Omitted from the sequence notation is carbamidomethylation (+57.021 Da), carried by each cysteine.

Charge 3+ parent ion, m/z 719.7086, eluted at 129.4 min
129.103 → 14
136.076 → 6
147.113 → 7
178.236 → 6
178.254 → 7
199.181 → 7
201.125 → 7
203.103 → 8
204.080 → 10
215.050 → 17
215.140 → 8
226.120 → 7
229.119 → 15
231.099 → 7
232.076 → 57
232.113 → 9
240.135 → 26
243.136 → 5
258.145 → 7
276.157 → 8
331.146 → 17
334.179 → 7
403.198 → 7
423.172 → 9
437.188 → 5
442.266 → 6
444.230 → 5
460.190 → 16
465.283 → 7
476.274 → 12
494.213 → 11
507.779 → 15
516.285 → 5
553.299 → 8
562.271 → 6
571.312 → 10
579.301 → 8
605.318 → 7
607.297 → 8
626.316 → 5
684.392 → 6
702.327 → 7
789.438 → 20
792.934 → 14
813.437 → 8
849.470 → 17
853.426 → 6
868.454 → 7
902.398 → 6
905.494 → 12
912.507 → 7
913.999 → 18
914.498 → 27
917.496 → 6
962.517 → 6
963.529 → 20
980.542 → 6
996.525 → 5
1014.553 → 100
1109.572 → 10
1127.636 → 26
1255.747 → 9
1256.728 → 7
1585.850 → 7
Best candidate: ACVEIEAEKLPQALESLEK (high)
Mods: only the fixed ones; Chemical formula: C93H157N23O33S; Calculated monoisotopic mass: 2156.1035 Da; Precursor error: +0.2 ppm; Explained intensity: 62%; Bond coverage: 13 of 18; Neutral mass: 2156.104 Da
Identified fragments: y9 = 1014.553, b2 = 232.076, y16²⁺ isotope = 914.498, y10 = 1127.636, y7 = 789.438, y17²⁺ = 963.529, y16²⁺ = 913.999, b3 = 331.146, y15²⁺ = 849.470, b4 = 460.190, internal VE = 229.119, y9²⁺ = 507.779, y1-H2O = 129.103, y14²⁺ = 792.934, y4 = 476.274, a2 = 204.080, internal EI-CO = 215.140, y2 = 276.157, internal SL = 201.125, y1 = 147.113, y5 = 605.318, y2-H2O = 258.145, internal PQ = 226.120, y8 = 917.496, b8 = 902.398, internal AEKL = 442.266, internal PQALES = 626.316, internal EI = 243.136

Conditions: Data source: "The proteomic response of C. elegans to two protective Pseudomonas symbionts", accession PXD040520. Biological source: Caenorhabditis elegans. About 1,500 worms per replicate were lysed with SDS/guanidinium buffer, sonicated with glass beads, reduced, alkylated and digested by SP3. Label-free DDA HCD nanoLC-MS/MS used a 2 h gradient on a 50 cm C18 column with an Orbitrap Fusion Lumos. The sample: material: whole body; genotype: wild type; treatment: Pseudomonas lurida MYb11; time: 12 h post L4 (young adult); medium: peptone-free medium plates. Digest: trypsin. Fragmentation was carried out by HCD, with Orbitrap Fusion Lumos as the instrument.